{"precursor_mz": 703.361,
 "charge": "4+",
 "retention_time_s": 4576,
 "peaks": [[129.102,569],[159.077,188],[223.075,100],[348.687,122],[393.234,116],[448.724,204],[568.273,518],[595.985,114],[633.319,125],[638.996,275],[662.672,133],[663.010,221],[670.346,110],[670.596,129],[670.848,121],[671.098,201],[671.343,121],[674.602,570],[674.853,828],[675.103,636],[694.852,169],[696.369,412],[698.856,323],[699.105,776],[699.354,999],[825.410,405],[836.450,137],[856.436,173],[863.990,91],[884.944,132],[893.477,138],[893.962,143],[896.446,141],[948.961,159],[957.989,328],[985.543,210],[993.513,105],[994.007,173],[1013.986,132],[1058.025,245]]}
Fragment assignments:
348.687 y5++
393.234 b7++
448.724 y7++
568.273 y4
595.985 b15+++
638.996 b16+++
662.672 b17+++
663.010 b17+++ isotope
674.602 y22++++
674.853 y22++++ isotope
675.103 y22++++ 2nd isotope
696.369 y5
698.856 precursor-H2O++++
699.105 precursor-NH3++++
699.354 precursor-NH3++++ isotope
825.410 y6
836.450 b14++
856.436 y21+++
893.477 b15++
896.446 y7
948.961 y15++
957.989 b16++
993.513 b17++
994.007 b17++ isotope
1058.025 b18++
Putative peptide: DKGRLSKEEIERMVNEAEKYRTE, probability 90%
Modifications: none
Matched intensity: 76%
Cleavages seen: 10 of 22
Measured neutral mass: 2809.415 Da
Stretches of unproven order: G3-K7, E9-V14, Y20-E23

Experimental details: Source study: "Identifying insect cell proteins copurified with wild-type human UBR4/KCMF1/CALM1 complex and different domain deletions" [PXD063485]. Species sampled: Trichoplusia ni. Recorded for this sample: strain: High Five cells; material: purified recombinant human UBR4/KCMF1/CALM1 complex with copurified insect proteins; extract: HisTrap affinity and size-exclusion purification. Cleaved with Asp-N. MS/MS on Orbitrap Exploris 480, fragmentation by HCD.